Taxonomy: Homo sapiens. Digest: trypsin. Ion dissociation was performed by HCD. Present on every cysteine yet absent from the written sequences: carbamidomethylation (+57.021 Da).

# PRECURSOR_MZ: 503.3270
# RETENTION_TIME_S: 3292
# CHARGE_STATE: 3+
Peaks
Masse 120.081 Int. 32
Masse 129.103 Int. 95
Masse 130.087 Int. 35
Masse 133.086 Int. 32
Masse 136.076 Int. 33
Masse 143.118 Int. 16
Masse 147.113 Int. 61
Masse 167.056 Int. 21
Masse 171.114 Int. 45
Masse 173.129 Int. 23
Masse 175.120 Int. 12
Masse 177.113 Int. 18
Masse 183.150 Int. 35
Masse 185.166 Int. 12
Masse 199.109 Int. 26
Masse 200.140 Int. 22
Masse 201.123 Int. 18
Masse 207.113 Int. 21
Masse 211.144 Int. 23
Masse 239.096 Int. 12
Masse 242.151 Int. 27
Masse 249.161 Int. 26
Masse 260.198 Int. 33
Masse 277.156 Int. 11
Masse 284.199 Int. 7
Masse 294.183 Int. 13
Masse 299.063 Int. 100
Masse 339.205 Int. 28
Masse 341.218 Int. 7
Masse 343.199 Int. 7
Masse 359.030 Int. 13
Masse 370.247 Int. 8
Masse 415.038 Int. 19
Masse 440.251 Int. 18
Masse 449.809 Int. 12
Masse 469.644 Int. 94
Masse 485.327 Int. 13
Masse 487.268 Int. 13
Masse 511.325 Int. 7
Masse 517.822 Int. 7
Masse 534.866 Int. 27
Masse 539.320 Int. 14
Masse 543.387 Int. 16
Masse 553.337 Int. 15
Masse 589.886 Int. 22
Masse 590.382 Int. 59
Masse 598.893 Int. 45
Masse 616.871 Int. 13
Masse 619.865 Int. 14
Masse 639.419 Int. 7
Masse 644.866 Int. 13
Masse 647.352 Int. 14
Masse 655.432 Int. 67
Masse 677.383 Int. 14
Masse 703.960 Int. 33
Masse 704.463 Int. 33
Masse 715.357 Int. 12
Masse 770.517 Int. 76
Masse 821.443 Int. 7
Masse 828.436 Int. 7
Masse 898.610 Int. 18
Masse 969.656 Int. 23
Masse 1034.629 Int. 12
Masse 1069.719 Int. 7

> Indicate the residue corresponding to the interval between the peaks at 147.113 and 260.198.
That is a gap of 113.085, so it matches leucine or isoleucine (L/I) (residue mass 113.084).

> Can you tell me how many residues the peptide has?
It contains 15 residues.

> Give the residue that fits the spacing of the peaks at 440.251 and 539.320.
Subtraction gives 99.069, which matches the residue mass of valine (V) (99.068).

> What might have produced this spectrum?
1. TPLQVAKGGLGLILK [confident, 99%]

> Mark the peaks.
y1: 147.113
y2: 260.198
y5: 543.387
y8: 770.517
y9: 898.610
y9²⁺: 449.809
y10: 969.656
y10²⁺: 485.327
y11²⁺: 534.866
y12²⁺: 598.893
y13²⁺: 655.432
y14²⁺: 703.960
y14³⁺: 469.644
b2: 199.109
b4: 440.251
b5: 539.320
y1-H2O: 129.103
y1-NH3: 130.087
y12-NH3²⁺: 590.382
b3-H2O: 294.183
a2: 171.114
a3: 284.199
a5: 511.325
int. PLQ: 339.205
int. LQV: 341.218
y14²⁺ M+1: 704.463